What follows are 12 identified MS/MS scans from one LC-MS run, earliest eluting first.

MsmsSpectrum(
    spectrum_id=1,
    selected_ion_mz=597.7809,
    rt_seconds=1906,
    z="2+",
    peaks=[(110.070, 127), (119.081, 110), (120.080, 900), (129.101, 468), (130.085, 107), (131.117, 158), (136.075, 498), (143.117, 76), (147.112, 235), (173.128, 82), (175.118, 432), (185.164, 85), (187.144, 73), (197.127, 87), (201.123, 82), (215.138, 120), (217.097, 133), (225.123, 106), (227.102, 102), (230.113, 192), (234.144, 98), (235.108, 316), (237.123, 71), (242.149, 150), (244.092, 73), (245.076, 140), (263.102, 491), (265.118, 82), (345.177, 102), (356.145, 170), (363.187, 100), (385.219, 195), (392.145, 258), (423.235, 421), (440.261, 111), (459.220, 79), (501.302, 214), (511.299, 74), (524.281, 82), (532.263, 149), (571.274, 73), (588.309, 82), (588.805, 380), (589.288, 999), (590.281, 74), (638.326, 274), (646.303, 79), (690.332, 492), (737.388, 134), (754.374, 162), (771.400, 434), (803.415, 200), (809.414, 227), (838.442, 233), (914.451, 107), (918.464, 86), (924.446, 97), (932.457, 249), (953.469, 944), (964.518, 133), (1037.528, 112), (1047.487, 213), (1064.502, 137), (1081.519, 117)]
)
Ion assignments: 147.112 [y1]; 234.144 [y2]; 363.187 [y3]; 589.288 [y5]; 690.332 [y6]; 803.415 [y7]; 932.457 [y8]; 1047.487 [y9]; 263.102 [b2]; 392.145 [b3]; 129.101 [y1-H2O]; 130.085 [y1-NH3]; 345.177 [y3-H2O]; 571.274 [y5-H2O]; 914.451 [y8-H2O]; 235.108 [a2]; 356.145 [int. PEE]; 120.080 [F immonium]
Ranked matches:
* FDELTPEESK (confidence 0.99)
Bonds covered: 8 of 9

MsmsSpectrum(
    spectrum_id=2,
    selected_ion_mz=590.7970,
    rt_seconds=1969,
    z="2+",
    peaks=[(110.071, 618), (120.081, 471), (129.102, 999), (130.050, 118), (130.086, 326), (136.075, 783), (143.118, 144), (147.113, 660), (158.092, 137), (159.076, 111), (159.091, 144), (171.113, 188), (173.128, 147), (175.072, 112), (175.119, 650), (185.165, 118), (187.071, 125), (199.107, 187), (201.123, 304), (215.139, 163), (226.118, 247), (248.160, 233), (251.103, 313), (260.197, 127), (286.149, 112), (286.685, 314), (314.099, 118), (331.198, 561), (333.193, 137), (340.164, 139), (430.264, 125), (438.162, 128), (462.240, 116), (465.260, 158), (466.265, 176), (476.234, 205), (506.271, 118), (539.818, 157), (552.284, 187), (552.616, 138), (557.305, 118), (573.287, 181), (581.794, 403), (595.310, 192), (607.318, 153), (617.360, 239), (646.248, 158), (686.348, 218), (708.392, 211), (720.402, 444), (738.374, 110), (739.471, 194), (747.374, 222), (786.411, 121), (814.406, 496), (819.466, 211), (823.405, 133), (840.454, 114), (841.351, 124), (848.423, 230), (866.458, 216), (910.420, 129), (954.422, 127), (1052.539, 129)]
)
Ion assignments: 147.113 [y1]; 248.160 [y2]; 466.265 [y4]; 595.310 [y5]; 708.392 [y6]; 866.458 [y8]; 129.102 [y1-H2O]; 130.086 [y1-NH3]; 158.092 [a2]; 581.794 [p-H2O++]; 120.081 [F immonium]
Ranked matches:
* QGEGTLEFATK (confidence 0.99)
Bonds covered: 6 of 10

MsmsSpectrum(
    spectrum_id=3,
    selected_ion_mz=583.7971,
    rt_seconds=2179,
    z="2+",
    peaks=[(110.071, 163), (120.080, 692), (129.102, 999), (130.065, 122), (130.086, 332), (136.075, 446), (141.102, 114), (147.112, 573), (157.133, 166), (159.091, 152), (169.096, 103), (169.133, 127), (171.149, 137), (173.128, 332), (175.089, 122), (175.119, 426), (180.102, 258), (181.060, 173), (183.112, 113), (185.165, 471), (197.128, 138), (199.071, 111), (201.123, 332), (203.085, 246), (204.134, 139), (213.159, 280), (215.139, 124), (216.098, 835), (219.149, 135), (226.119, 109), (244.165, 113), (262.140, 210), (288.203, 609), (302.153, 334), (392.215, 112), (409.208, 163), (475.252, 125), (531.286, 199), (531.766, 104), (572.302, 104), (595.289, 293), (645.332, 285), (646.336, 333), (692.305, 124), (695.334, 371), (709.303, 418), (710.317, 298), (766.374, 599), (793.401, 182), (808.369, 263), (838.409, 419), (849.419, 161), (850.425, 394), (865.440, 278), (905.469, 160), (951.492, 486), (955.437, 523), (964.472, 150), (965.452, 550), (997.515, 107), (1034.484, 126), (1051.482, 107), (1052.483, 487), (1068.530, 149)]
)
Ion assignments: 147.112 [y1]; 262.140 [y2]; 409.208 [y3]; 595.289 [y4]; 710.317 [y5]; 838.409 [y6]; 951.492 [y7]; 216.098 [b2]; 572.302 [b5]; 129.102 [y1-H2O]; 130.086 [y1-NH3]; 692.305 [y5-H2O]; 531.766 [y8-NH3++]; 199.071 [b2-NH3]; 120.080 [F immonium]; 159.091 [W immonium]
Ranked matches:
* SQIKDWFDK (confidence 0.99)
Bonds covered: 7 of 8

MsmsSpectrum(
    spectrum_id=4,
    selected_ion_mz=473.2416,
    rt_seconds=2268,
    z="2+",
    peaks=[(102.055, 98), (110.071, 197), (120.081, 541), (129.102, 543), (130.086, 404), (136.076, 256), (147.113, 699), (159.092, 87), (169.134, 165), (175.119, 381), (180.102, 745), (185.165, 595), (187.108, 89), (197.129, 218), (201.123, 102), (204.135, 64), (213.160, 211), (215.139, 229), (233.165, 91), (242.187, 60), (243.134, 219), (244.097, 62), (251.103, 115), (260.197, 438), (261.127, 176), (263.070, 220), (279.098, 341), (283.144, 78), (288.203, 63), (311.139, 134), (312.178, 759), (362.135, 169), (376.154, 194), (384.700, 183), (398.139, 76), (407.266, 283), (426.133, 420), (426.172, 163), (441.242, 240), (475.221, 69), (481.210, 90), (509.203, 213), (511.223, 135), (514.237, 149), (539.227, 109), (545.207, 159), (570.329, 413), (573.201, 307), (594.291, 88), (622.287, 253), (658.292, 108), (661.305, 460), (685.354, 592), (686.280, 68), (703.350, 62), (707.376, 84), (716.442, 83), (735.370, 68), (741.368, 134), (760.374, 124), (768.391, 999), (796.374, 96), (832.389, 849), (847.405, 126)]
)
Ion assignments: 147.113 [y1]; 260.197 [y2]; 407.266 [y3]; 570.329 [y4]; 685.354 [y5]; 832.389 [y6]; 261.127 [b2]; 376.154 [b3]; 686.280 [b5]; 129.102 [y1-H2O]; 130.086 [y1-NH3]; 242.187 [y2-H2O]; 768.391 [y6-CH4SO]; 197.129 [b2-CH4SO]; 475.221 [b4-CH4SO]; 622.287 [b5-CH4SO]; 735.370 [b6-CH4SO]; 658.292 [a5]; 441.242 [p-CH4SO++]; 426.133 [int. M[+15.9949]DY]; 573.201 [int. M[+15.9949]DYF]; 120.081 [F immonium]; 136.076 [Y immonium]
Ranked matches:
* IM[+15.9949]DYFIK (confidence 0.99)
Bonds covered: 6 of 6

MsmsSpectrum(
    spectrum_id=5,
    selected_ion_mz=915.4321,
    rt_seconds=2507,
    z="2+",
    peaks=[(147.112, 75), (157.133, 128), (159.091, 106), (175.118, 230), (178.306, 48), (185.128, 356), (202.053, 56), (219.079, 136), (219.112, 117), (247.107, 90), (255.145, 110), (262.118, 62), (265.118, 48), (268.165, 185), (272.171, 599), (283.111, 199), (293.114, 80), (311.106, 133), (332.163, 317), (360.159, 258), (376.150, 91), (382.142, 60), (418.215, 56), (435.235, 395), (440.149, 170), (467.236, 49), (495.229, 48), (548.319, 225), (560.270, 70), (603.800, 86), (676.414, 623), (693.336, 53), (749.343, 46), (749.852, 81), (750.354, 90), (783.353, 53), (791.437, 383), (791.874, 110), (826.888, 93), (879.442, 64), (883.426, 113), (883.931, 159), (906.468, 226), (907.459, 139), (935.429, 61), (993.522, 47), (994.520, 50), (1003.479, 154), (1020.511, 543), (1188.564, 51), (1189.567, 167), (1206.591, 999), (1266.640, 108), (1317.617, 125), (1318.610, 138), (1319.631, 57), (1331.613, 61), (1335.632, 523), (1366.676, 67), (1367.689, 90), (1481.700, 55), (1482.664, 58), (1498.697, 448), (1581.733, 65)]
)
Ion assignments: 175.118 [y1]; 272.171 [y2]; 435.235 [y3]; 548.319 [y4]; 676.414 [y5]; 791.437 [y6]; 906.468 [y7]; 1020.511 [y8]; 1206.591 [y9]; 603.800 [y9++]; 1335.632 [y10]; 1498.697 [y11]; 749.852 [y11++]; 185.128 [b2]; 332.163 [b3]; 495.229 [b4]; 255.145 [y2-NH3]; 1003.479 [y8-NH3]; 1189.567 [y9-NH3]; 1317.617 [y10-H2O]; 1318.610 [y10-NH3]; 1581.733 [y12-CH4SO]; 268.165 [b3-CH4SO]; 560.270 [b5-CH4SO]; 157.133 [a2]; 467.236 [a4]; 883.426 [p-CH4SO++]; 219.079 [int. AM[+15.9949]]; 265.118 [int. YE-CO]; 283.111 [int. M[+15.9949]Y-CO]; 293.114 [int. YE]; 311.106 [int. M[+15.9949]Y]; 382.142 [int. AM[+15.9949]Y]; 440.149 [int. M[+15.9949]YE]; 159.091 [W immonium]; 750.354 [y11++ iso1]; 883.931 [p-CH4SO++ iso1]
Ranked matches:
* LAM[+15.9949]YEWNDDKLYPR (confidence 0.99)
Bonds covered: 12 of 13

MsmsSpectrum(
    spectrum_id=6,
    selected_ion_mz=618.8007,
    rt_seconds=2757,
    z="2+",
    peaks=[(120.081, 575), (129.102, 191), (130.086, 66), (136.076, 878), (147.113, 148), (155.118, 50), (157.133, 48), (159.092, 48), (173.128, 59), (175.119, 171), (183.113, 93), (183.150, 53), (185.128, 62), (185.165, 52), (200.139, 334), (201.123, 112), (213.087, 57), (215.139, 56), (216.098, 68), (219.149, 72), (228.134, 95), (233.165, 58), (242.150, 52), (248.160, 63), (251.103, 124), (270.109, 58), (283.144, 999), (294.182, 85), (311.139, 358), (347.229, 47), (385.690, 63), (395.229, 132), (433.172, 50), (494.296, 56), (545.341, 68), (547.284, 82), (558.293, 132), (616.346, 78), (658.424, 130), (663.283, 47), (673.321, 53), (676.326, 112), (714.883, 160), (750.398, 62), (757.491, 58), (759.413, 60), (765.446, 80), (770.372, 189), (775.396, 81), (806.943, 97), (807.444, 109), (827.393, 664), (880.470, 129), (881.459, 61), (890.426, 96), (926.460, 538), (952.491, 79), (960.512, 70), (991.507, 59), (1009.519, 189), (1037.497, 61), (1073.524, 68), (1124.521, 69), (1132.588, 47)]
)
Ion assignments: 147.113 [y1]; 294.182 [y2]; 395.229 [y3]; 558.293 [y4]; 673.321 [y5]; 770.372 [y6]; 385.690 [y6++]; 827.393 [y7]; 926.460 [y8]; 1073.524 [y9]; 311.139 [b2]; 129.102 [y1-H2O]; 130.086 [y1-NH3]; 283.144 [a2]; 213.087 [int. PD]; 270.109 [int. GPD]; 433.172 [int. GPDY]; 120.081 [F immonium]; 136.076 [Y immonium]
Ranked matches:
* YFVGPDYTFK (confidence 0.99)
Bonds covered: 9 of 9

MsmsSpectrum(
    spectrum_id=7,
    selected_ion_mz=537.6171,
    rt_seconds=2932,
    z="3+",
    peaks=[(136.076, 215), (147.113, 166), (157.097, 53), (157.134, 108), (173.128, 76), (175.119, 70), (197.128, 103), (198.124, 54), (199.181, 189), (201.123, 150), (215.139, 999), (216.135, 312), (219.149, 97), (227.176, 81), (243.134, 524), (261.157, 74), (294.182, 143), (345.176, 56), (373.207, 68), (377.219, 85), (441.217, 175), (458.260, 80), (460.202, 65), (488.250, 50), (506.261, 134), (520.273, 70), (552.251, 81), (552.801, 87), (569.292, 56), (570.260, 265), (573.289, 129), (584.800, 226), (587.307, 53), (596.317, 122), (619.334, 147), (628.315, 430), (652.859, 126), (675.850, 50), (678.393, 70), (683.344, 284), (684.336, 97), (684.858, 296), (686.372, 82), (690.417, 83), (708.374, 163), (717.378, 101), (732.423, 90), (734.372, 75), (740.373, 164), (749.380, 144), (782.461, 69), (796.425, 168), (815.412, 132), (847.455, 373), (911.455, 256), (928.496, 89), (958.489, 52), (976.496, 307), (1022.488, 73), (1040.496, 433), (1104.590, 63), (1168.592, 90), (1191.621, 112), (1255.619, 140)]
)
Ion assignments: 147.113 [y1]; 294.182 [y2]; 441.217 [y3]; 570.260 [y4]; 683.344 [y5]; 796.425 [y6]; 911.455 [y7]; 1040.496 [y8]; 1168.592 [y9]; 584.800 [y9++]; 1255.619 [y10]; 628.315 [y10++]; 684.858 [y11++]; 749.380 [y12++]; 243.134 [b2]; 815.412 [b7]; 928.496 [b8]; 377.219 [y3-CH4SO]; 506.261 [y4-CH4SO]; 552.251 [y4-H2O]; 847.455 [y7-CH4SO]; 976.496 [y8-CH4SO]; 1022.488 [y8-H2O]; 1104.590 [y9-CH4SO]; 552.801 [y9-CH4SO++]; 1191.621 [y10-CH4SO]; 596.317 [y10-CH4SO++]; 652.859 [y11-CH4SO++]; 675.850 [y11-H2O++]; 717.378 [y12-CH4SO++]; 740.373 [y12-H2O++]; 215.139 [a2]; 173.128 [int. LS-CO]; 198.124 [int. SK-H2O]; 199.181 [int. LL-CO]; 201.123 [int. LS]; 216.135 [int. SK]; 227.176 [int. LL]; 345.176 [int. SKE]; 458.260 [int. ELSK]; 460.202 [int. SKED]
Ranked matches:
* LELSKEDLLEM[+15.9949]FK (confidence 0.99)
Bonds covered: 12 of 12

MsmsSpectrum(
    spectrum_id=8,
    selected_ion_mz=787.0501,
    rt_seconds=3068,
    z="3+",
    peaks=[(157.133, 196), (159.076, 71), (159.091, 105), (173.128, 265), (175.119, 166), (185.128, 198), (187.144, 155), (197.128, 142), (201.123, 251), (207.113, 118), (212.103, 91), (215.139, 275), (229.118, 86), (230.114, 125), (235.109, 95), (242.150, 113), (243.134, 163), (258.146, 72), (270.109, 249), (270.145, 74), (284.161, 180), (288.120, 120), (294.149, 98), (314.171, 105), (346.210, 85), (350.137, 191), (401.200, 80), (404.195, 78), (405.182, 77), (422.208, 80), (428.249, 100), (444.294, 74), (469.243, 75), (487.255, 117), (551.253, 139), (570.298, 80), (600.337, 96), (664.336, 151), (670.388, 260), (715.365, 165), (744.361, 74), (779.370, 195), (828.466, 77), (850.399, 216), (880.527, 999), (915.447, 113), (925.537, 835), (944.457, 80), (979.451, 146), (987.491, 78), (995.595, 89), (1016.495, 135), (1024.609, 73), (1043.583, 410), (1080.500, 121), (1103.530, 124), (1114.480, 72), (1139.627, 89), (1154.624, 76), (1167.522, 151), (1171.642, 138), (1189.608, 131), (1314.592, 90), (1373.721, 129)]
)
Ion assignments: 294.149 [y2]; 422.208 [y3]; 551.253 [y4]; 664.336 [y5]; 779.370 [y6]; 850.399 [y7]; 979.451 [y8]; 1080.500 [y9]; 1167.522 [y10]; 1314.592 [y11]; 215.139 [b2]; 404.195 [y3-H2O]; 405.182 [y3-NH3]; 487.255 [y4-CH4SO]; 600.337 [y5-CH4SO]; 715.365 [y6-CH4SO]; 915.447 [y8-CH4SO]; 1016.495 [y9-CH4SO]; 1103.530 [y10-CH4SO]; 197.128 [b2-H2O]; 284.161 [b3-H2O]; 187.144 [a2]
Ranked matches:
* LTSLTNSVTQFSTEADLEQM[+15.9949]K (confidence 0.99)
Bonds covered: 11 of 20

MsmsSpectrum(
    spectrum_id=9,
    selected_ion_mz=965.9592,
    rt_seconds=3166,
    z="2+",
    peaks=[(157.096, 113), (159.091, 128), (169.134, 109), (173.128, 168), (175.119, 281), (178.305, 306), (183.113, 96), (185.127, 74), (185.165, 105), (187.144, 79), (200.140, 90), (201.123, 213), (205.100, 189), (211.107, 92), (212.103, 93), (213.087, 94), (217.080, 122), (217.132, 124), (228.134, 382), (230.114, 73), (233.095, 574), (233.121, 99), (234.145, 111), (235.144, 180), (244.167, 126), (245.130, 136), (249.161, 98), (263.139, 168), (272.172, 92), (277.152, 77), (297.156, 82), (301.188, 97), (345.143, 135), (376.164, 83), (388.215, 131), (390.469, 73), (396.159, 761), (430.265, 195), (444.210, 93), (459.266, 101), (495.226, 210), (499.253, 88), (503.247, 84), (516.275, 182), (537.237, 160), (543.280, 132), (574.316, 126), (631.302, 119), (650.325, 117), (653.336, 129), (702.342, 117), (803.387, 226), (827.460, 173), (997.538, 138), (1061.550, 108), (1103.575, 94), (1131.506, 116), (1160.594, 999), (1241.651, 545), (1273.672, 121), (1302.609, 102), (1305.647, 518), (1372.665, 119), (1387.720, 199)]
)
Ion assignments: 234.145 [y2]; 430.265 [y4]; 574.316 [y6]; 827.460 [y9]; 1305.647 [y13]; 653.336 [y13++]; 233.095 [b2]; 396.159 [b3]; 495.226 [b4]; 1241.651 [y13-CH4SO]; 205.100 [a2]
Ranked matches:
* TMYVMPFSM[+15.9949]GPVGSPVSK (confidence 0.99)
Bonds covered: 8 of 17

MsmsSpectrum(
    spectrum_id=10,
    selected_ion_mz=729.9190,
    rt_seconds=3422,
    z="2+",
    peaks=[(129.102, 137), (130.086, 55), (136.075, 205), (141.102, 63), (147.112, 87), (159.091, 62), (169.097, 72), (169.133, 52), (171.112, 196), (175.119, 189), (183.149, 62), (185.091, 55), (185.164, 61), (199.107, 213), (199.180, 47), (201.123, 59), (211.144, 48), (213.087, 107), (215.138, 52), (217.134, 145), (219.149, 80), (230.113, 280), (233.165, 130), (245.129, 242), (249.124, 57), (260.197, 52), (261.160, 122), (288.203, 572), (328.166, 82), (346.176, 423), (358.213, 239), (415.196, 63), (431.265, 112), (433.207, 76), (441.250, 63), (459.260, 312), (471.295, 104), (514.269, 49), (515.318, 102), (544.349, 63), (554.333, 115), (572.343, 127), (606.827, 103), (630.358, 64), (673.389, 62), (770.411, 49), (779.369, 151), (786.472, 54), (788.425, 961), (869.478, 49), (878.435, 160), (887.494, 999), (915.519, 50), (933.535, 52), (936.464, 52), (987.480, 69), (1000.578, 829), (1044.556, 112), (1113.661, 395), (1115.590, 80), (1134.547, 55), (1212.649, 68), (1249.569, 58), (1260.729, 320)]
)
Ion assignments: 175.119 [y1]; 288.203 [y2]; 630.358 [y5]; 788.425 [y7]; 887.494 [y8]; 1000.578 [y9]; 1113.661 [y10]; 1260.729 [y11]; 199.107 [b2]; 346.176 [b3]; 459.260 [b4]; 572.343 [b5]; 770.411 [y7-H2O]; 869.478 [y8-H2O]; 328.166 [b3-H2O]; 441.250 [b4-H2O]; 554.333 [b5-H2O]; 171.112 [a2]; 431.265 [a4]; 544.349 [a5]; 217.134 [int. PF-CO]; 230.113 [int. TQ]; 233.165 [int. FL-CO]; 245.129 [int. PF]; 261.160 [int. FL]; 358.213 [int. PFL]; 471.295 [int. PFLL]
Ranked matches:
* TPFLLVGTQVDLR (confidence 0.99)
Bonds covered: 8 of 12

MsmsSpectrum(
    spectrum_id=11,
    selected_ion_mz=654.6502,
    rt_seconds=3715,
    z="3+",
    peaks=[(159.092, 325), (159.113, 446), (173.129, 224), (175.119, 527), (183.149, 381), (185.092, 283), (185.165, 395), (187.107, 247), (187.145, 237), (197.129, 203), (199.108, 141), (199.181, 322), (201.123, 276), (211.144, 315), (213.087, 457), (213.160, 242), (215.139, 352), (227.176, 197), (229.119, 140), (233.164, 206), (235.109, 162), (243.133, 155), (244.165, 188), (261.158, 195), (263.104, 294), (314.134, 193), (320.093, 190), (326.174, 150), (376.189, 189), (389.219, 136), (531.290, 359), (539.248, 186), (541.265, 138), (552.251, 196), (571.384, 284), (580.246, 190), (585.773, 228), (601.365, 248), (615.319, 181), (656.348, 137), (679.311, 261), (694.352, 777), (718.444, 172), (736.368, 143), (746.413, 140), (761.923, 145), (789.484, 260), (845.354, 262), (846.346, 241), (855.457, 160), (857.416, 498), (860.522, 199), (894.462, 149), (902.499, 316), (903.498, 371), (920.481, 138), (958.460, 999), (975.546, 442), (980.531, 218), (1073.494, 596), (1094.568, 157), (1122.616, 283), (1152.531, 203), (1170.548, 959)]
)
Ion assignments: 175.119 [y1]; 531.290 [y4]; 694.352 [y5]; 857.416 [y6]; 958.460 [y7]; 1073.494 [y8]; 1170.548 [y9]; 585.773 [y9++]; 320.093 [b3]; 580.246 [b5]; 679.311 [b6]; 1152.531 [y9-H2O]; 552.251 [a5]; 314.134 [int. PDT]; 326.174 [int. IPD]; 376.189 [int. DFL]
Ranked matches:
* GM[+15.9949]DFLVIPDTYYENLR (confidence 0.99)
Bonds covered: 10 of 15

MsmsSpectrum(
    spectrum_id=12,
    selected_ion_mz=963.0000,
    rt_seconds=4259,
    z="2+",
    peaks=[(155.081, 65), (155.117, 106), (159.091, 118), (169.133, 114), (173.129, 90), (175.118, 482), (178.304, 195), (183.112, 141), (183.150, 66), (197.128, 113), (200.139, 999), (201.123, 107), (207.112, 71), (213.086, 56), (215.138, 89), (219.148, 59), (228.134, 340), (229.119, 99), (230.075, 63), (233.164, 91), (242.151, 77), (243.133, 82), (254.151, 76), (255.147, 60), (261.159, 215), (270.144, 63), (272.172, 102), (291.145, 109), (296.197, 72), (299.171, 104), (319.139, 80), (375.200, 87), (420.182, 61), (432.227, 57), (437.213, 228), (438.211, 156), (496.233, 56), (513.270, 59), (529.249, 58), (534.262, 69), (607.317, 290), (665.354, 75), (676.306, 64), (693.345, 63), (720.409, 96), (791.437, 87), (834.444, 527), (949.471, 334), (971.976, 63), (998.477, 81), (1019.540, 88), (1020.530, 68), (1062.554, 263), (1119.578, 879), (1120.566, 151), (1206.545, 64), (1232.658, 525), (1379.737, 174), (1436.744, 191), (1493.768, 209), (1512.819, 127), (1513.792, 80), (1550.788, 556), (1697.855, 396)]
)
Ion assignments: 175.118 [y1]; 437.213 [y3]; 607.317 [y5]; 720.409 [y6]; 834.444 [y7]; 949.471 [y8]; 1062.554 [y9]; 1119.578 [y10]; 1232.658 [y11]; 1379.737 [y12]; 1436.744 [y13]; 1493.768 [y14]; 1550.788 [y15]; 1697.855 [y16]; 228.134 [b2]; 375.200 [b3]; 432.227 [b4]; 420.182 [y3-NH3]; 676.306 [b7-NH3]; 200.139 [a2]; 201.123 [int. LD-CO]; 229.119 [int. LD]; 230.075 [int. DN]; 233.164 [int. IF-CO]; 261.159 [int. IF]; 319.139 [int. FGGG]
Ranked matches:
* NIFGGGFLGLDNIGIFDR (confidence 0.99)
Bonds covered: 14 of 17

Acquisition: Protein cleavage by trypsin. Mass spectrometer: Orbitrap Fusion Lumos.